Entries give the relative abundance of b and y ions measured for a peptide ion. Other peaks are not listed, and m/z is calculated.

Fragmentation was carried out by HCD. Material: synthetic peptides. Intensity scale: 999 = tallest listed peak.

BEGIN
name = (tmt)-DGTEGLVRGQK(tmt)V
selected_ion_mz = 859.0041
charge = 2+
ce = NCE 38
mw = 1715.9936
345.197 / 230 "b1"
402.219 / 40 "b2"
475.344 / 70 "y2"
503.266 / 60 "b3"
529.296 / 30 "b8^2+"
543.353 / 210 "y8^2+"
603.403 / 20 "y3"
607.875 / 20 "y9^2+"
632.309 / 140 "b4"
660.424 / 150 "y4"
686.909 / 999 "y11^2+"
689.330 / 60 "b5"
800.465 / 130 "b11^2+"
802.414 / 60 "b6"
901.483 / 60 "b7"
1057.584 / 30 "b8"
1085.699 / 110 "y8"
1372.811 / 150 "y11"
END